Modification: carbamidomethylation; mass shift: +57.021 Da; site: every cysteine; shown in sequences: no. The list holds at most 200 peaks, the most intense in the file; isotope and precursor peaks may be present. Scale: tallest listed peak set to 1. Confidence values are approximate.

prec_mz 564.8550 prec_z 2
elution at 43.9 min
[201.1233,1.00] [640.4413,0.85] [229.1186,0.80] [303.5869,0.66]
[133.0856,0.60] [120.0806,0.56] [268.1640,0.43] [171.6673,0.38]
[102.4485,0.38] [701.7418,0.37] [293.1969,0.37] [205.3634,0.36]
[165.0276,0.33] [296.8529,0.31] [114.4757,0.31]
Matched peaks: 640.44 y6, 229.12 b2, 201.12 a2, 268.16 internal-LPG, 120.08 imm(F)
Likeliest peptide: DLFLPGLLIK
Confidence: weak
Measured neutral mass: 1127.695 Da

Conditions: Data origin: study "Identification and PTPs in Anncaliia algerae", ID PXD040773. The sample was sourced from Anncaliia algerae. Recorded for this sample: material: purified polar tubes from germinated spores; extract: sequential extract: 2.5% SDS, then 2.5% SDS with 100 mM DTT. Peptides were produced with trypsin as the protease. These are HCD spectra acquired on Q Exactive HF.